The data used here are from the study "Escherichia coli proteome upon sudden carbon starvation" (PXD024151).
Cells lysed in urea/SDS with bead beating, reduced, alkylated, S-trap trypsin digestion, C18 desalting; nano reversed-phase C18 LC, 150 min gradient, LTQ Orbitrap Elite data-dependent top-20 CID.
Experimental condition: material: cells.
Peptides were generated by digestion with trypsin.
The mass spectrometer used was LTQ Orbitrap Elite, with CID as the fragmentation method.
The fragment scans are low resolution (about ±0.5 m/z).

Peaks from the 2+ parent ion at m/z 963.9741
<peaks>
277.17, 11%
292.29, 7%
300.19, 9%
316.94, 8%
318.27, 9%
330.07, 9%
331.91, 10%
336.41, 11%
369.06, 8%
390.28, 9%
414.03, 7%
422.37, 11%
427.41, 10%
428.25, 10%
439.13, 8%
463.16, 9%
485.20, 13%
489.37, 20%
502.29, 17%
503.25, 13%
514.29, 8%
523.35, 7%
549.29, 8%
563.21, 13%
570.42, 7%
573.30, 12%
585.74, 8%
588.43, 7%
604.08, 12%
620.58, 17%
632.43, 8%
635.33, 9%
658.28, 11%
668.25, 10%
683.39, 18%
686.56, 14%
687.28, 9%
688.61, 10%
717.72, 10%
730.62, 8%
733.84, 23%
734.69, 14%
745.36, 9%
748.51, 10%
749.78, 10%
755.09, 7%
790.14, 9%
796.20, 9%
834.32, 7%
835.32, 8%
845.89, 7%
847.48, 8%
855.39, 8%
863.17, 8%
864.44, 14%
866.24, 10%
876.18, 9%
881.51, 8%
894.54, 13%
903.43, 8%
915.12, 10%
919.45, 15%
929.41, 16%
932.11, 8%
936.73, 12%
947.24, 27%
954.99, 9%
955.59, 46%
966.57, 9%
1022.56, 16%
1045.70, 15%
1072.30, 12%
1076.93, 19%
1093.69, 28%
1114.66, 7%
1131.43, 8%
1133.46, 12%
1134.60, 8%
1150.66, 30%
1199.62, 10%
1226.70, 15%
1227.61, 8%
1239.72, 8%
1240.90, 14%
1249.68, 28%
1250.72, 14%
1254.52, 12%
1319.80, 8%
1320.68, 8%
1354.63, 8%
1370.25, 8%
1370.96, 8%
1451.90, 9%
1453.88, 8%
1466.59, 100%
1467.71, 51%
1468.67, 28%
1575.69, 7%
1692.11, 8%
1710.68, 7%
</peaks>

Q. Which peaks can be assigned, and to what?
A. 1466.59 (y12); 1467.71 (y12 isotope); 1093.69 (y9); 683.39 (y6-H2O); 1226.70 (b10); 864.44 (y7); 1240.90 (y10); 573.30 (y5); 427.41 (y4-H2O); 954.99 (precursor-H2O^2); 687.28 (b6); 300.19 (y3-NH3); 1354.63 (b11); 847.48 (y7-NH3); 1227.61 (b10 isotope); 834.32 (b7)

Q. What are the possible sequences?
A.
#1 EAMEPEFKTYQQQVAK 99%

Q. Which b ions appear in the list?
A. b6, b7, b10 and b11.

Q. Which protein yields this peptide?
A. Serine hydroxymethyltransferase (glyA, Q8XA55), residues 278 to 293.

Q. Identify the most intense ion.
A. The ion at m/z 1466.59 is y12, corresponding to the last 12 residues (PEFKTYQQQVAK), charge 1+.